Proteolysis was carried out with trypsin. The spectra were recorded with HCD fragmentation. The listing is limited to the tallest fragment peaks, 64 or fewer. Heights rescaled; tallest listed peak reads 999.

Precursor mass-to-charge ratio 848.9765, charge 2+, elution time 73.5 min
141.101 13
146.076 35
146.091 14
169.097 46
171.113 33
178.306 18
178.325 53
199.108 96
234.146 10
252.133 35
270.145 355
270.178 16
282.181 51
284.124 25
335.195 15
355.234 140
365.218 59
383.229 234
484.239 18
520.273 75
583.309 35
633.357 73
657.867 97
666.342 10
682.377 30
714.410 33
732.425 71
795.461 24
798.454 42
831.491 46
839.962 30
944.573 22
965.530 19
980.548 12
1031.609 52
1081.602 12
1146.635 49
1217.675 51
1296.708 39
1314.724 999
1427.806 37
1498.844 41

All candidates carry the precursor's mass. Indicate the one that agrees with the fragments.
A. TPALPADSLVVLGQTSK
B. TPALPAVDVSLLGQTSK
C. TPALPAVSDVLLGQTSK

The answer is A. Counting the matched b and y ions gives 21 for A, 15 for B and 15 for C.

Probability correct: 0.99
Fragment annotation:
- 1314.724: y13
- 270.145: b3
- 383.229: b4
- 355.234: a4
- 657.867: y13++
- 199.108: b2
- 520.273: y5
- 633.357: y6
- 732.425: y7
- 365.218: b4-H2O
- 1031.609: y10
- 282.181: internal PAL
- 1217.675: y12
- 1146.635: y11
- 169.097: internal PA
- 831.491: y8
- 798.454: y16++
- 1498.844: y15
- 1296.708: y13-H2O
- 1427.806: y14
- 252.133: b3-H2O
- 583.309: internal PADSLV
- 171.113: a2
- 714.410: y14++
- 284.124: internal PAD
- 944.573: y9
- 965.530: b10
- 484.239: internal PADSL
- 335.195: y3
- 141.101: internal PA-CO
- 234.146: y2
- 666.342: b7